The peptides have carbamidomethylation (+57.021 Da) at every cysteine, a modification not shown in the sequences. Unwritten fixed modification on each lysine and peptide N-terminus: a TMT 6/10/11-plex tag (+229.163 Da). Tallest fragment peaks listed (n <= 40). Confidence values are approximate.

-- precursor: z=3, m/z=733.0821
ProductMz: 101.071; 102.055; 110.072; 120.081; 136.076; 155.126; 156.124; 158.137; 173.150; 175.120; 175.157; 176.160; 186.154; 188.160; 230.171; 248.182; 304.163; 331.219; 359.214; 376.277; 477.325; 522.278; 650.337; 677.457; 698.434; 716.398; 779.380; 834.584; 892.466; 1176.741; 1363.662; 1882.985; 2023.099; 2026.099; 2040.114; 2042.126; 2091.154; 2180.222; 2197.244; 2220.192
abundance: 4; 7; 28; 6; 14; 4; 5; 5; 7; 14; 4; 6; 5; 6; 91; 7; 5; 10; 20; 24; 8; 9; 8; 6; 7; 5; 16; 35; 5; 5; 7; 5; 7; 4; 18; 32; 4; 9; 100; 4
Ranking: {"EYQEIENLDKTK": "confident"}
PTMs: only the fixed ones
Theoretical neutral mass: 2196.2246 Da
Share of listed intensity explained: 64%
Neutral mass: 2196.224 Da
Peaks accounted for:
101.071 imm(Q)
102.055 imm(E)
136.076 imm(Y)
230.171 intact tag
331.219 a1
359.214 b1
376.277 y1
477.325 y2
522.278 b2
650.337 b3
779.380 b4
834.584 y3
892.466 b5
1176.741 y6
1363.662 b9
2197.244 precursor

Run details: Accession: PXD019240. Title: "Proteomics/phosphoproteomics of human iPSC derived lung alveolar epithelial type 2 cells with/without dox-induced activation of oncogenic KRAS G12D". The sample comes from Homo sapiens. Sample details: strain: iPSC line with NKX2-1 GFP and SFTPC tdTomato reporters; material: iPSC-derived alveolar epithelial type 2 cells; genotype: doxycycline-inducible KRAS G12D in AAVS1; extract: whole proteome; tmt mix: doxycycline vs vehicle. Digestion of the proteins employed trypsin. Acquisition was done on Q Exactive HF-X. Where isotope peaks gave a fragment's charge, it was converted to its singly charged m/z.